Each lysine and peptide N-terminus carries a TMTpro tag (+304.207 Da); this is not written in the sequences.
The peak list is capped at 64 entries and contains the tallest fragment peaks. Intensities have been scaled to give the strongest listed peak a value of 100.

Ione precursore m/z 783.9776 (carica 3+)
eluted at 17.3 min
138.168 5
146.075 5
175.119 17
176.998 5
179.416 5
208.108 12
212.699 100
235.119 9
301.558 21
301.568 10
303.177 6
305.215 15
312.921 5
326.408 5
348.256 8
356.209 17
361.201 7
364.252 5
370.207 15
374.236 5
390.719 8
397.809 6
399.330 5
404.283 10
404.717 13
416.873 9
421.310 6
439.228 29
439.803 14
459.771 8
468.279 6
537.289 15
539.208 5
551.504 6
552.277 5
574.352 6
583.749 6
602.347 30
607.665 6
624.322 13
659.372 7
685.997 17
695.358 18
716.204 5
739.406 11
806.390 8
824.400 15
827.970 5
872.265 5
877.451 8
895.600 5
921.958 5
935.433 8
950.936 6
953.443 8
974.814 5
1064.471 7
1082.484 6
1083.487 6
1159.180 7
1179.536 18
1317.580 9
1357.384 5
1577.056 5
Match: VS[+79.9663]EHS[+79.9663]S[+79.9663]PEEEASPHQR 85%
PTMs: phosphorylation on S2, phosphorylation on S5 and phosphorylation on S6; Chemical formula: C81[13C]7H140N25[15N]2O42P3; Error: +3.1 ppm; Matched intensity: 33%; Backbone bonds with an ion: 10 of 15; Protein: Protein phosphatase 1 regulatory subunit 1B (Ppp1r1b, Q60829); Organism: Mus musculus; Order not shown by the fragments: S2-S6, P13-H14
Fragment ions: 175.119 (y1), 303.177 (y2), 537.289 (y4), 624.322 (y5), 695.358 (y6), 824.400 (y7), 953.443 (y8), 1082.484 (y9), 1179.536 (y10), 404.283 (b1), 806.390 (y7-H2O), 935.433 (y8-H2O), 1064.471 (y9-H2O), 602.347 (b3-H3PO4), 739.406 (b4-H3PO4), 370.207 (b4-H3PO4(2+)), 305.215 (cleaved tag), 1083.487 (y9 13C)

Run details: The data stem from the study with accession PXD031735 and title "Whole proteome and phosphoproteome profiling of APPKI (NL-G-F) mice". Derived from Mus musculus. Conditions of this sample: material: brain. Peptides were produced with trypsin as the protease. Note that the data were acquired on Q Exactive HF with HCD fragmentation.